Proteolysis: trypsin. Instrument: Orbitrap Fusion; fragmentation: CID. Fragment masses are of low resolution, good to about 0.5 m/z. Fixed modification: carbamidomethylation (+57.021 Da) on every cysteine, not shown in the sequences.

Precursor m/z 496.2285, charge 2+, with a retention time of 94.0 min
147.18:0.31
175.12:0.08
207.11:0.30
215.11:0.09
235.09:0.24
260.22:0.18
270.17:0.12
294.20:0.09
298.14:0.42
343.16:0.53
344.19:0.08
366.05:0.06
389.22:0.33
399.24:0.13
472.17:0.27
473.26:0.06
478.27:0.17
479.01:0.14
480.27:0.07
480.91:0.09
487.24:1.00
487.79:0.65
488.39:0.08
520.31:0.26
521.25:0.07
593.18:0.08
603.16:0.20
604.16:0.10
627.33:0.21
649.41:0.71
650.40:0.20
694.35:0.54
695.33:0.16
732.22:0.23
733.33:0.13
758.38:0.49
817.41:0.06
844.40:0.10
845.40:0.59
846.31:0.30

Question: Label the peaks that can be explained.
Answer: y1 +K (147.18); y2 +I (260.22); y3 +E (389.22); y4 +M (520.31); y5 +E (649.41); b1 +[Formyl]-W (215.11); b2 +Q (343.16); b3 +E (472.17); b4 +M (603.16); b5 +E (732.22); b6 +I (845.40); a6 (817.41); precursor-18^2+ (487.24); b3 isotope (473.26); y4 isotope (521.25); b4 isotope (604.16); y5 isotope (650.40); b5 isotope (733.33); b6 isotope (846.31)

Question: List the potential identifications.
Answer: [Formyl]-WQEMEIK
Certainty: strong, 90%

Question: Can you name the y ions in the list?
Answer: y1, y2, y3, y4 and y5.